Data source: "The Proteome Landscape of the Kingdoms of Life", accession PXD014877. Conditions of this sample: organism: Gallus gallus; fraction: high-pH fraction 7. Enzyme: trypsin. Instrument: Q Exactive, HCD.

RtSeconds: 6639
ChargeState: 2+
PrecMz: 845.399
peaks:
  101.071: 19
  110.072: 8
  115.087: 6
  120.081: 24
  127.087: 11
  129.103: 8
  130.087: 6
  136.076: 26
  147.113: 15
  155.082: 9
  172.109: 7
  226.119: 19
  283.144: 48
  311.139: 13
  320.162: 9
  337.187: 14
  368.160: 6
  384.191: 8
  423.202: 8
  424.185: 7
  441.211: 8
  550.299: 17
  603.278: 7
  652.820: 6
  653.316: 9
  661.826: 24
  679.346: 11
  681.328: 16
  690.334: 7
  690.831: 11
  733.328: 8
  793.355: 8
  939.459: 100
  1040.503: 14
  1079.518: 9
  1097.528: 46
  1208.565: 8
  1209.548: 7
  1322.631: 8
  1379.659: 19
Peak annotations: 147.113 = y1, 337.187 = y2, 550.299 = y5, 679.346 = y6, 939.459 = y8, 1040.503 = y9, 1097.528 = y10, 1322.631 = y12, 661.826 = y12 2+, 1379.659 = y13, 690.334 = y13 2+, 311.139 = b2, 368.160 = b3, 129.103 = y1-H2O, 130.087 = y1-NH3, 320.162 = y2-NH3, 1079.518 = y10-H2O, 1208.565 = y11-NH3, 652.820 = y12-H2O 2+, 653.316 = y12-NH3 2+, 681.328 = y13-H2O 2+, 733.328 = b7-H2O, 283.144 = a2, 127.087 = int. GP-CO, 155.082 = int. GP, 226.119 = int. PQ, 603.278 = int. PYEGGV, 101.071 = imm(Q), 120.081 = imm(F), 136.076 = imm(Y), 690.831 = y13 2+ isotope
Top candidate: FYGPQGTPYEGGVW[Trp->Kynurenin]K
Confidence: 0.90
Mods: oxidation to kynurenine on W14
Formula: C80H108N18O23
Backbone bonds with an ion: 9 of 14
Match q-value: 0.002
Precursor neutral mass: 1688.783 Da